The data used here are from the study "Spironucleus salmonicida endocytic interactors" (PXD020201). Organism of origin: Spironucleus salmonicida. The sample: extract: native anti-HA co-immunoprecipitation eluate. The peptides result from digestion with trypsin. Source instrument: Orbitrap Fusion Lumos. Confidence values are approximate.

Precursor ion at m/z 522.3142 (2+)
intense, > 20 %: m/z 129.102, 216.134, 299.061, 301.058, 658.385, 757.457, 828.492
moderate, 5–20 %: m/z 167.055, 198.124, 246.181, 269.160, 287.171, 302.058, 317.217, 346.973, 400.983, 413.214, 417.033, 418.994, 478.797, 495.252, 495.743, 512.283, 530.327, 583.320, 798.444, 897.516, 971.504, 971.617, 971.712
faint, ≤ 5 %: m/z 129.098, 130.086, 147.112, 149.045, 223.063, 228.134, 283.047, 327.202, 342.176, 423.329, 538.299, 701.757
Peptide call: SKAVQNVAVK
Confidence in the match: confident
Next best: -
PTMs: none; Elemental formula: C45H82N14O14; Calculated mass: 1042.6135 Da; Mass error: +0.3 ppm; Share of listed intensity explained: 62%; Order taken from the database: N6-V7
Peak assignments:
mz,ion
129.102,y1-H2O
130.086,y1-NH3
147.112,y1
198.124,b2-H2O
216.134,b2
228.134,int VQ
246.181,y2
269.160,b3-H2O
287.171,b3
317.217,y3
342.176,int VQN
413.214,int AVQN
478.797,y9++
530.327,y5
658.385,y6
757.457,y7
798.444,b8
828.492,y8
897.516,b9